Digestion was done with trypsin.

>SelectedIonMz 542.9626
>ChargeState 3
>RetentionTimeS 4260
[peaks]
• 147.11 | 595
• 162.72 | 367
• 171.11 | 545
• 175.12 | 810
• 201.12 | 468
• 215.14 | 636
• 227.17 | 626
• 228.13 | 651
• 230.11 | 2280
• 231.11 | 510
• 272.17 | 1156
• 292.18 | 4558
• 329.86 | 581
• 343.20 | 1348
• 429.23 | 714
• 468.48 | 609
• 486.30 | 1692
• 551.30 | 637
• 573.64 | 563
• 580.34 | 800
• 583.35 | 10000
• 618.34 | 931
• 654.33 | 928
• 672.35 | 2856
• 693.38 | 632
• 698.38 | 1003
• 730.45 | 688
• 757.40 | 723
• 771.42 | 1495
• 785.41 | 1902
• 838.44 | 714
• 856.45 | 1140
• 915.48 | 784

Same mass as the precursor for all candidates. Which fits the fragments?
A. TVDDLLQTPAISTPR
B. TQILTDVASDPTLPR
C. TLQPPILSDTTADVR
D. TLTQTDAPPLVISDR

B, i.e. TQILTDVASDPTLPR. A count of matched b and y ions gives 4 for A, 12 for B, 3 for C and 2 for D.

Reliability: 0.99
What each peak is:
171.11 → int VA
175.12 → y1
215.14 → int LT
227.17 → int IL
230.11 → b2
272.17 → y2
292.18 → y5++
343.20 → b3
429.23 → int LTDV
486.30 → y4
583.35 → y5
672.35 → b6
698.38 → y6
771.42 → b7
785.41 → y7
838.44 → y8-H2O
856.45 → y8